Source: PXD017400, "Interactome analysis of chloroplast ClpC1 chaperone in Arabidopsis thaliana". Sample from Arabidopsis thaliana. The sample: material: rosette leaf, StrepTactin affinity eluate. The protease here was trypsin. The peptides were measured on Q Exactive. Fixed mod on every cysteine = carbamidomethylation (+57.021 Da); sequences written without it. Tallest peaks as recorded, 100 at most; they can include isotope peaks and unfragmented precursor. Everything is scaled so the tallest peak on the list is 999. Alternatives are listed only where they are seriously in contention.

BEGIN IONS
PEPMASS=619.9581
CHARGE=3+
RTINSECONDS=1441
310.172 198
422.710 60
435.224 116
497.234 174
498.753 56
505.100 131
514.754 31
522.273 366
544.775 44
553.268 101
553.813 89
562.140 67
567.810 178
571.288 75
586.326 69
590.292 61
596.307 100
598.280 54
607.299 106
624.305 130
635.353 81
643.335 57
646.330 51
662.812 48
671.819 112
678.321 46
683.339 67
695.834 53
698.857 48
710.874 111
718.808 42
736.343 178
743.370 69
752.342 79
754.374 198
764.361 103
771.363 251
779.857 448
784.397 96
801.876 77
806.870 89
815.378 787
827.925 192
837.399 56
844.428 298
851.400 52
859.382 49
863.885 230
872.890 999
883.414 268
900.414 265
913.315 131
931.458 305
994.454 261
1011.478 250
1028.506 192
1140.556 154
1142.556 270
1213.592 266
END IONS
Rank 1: IDASEEANKEFANEYK
How sure: firm, 99%
Modified residues: none
Backbone bonds with an ion: 12 of 15
Neutral mass: 1856.852 Da
Labelled peaks: 553.27 y4, 624.31 y5, 771.36 y6, 900.41 y7, 1028.51 y8, 514.75 y8^2, 1142.56 y9, 1213.59 y10, 607.30 y10^2, 671.82 y11^2, 736.34 y12^2, 779.86 y13^2, 815.38 y14^2, 872.89 y15^2, 1011.48 y8-NH3, 662.81 y11-H2O^2, 806.87 y14-NH3^2, 863.89 y15-H2O^2